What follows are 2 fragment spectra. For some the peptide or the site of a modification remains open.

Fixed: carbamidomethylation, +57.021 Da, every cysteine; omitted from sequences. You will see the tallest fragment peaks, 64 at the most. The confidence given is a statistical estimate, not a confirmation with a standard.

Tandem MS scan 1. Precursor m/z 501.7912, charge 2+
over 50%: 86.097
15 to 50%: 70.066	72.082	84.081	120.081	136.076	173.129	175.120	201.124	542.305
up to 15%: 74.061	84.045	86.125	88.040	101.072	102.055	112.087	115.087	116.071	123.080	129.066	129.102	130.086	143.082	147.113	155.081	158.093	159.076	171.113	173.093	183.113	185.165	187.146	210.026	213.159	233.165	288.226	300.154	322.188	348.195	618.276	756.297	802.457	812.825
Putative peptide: no peptide assigned

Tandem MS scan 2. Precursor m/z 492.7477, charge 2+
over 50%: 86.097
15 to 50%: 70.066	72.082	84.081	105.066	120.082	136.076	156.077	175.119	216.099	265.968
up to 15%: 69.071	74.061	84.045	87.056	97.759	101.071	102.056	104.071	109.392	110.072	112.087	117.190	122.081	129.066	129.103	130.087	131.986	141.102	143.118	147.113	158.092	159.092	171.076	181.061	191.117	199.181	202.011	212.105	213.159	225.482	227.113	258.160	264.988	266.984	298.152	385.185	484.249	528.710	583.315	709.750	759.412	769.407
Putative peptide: not identified

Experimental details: Digestion of the proteins employed trypsin. Source instrument: Q Exactive Plus. Peaks come from MaxQuant's processed lists, in which most multiply charged fragments are given as 1+.